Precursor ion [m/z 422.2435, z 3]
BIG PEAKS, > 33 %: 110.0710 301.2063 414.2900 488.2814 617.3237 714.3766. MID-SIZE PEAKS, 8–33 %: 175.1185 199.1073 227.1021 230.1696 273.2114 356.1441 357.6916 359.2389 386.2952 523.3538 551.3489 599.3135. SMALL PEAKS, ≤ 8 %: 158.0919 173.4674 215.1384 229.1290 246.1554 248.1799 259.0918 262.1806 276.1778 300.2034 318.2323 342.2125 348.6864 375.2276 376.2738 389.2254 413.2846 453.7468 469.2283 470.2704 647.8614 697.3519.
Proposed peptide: [+229.1629]-ALHPEEIAR (99%)
Mods: a TMT 6/10/11-plex tag on the N-terminus
Explained intensity: 95%
Residues whose order the peaks leave open: none
Peak annotations:
- y1, 175.1185
- y2, 246.1554
- y3, 359.2389
- y4, 488.2814
- y5, 617.3237
- y6, 714.3766
- y6 2+, 357.6916
- b1, 301.2063
- b2, 414.2900
- b3, 551.3489
- b3 2+, 276.1778
- b5 2+, 389.2254
- b6 2+, 453.7468
- y1-NH3, 158.0919
- y2-NH3, 229.1290
- y3-NH3, 342.2125
- y4-H2O, 470.2704
- y5-H2O, 599.3135
- y6-NH3, 697.3519
- y6-H2O 2+, 348.6864
- a1, 273.2114
- a2, 386.2952
- a3, 523.3538
- internal PE-CO, 199.1073
- internal PE, 227.1021
- internal EE, 259.0918
- internal PEE, 356.1441
- internal PEEI, 469.2283
- immonium H, 110.0710
- tag ion, 230.1696

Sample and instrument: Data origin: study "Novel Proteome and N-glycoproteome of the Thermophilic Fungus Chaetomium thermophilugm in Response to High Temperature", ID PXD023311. This one is from Thermochaetoides thermophila. Sample conditions: strain: CGMCC 3.17990; material: mycelium; medium: CCM medium; time: 3 days growth; temperature: 30, 50 and 55 °C mixed in one TMT set; fraction: 10. The protein sample was treated with trypsin for digestion. The instrument in this experiment was Q Exactive Plus; ions were fragmented by HCD.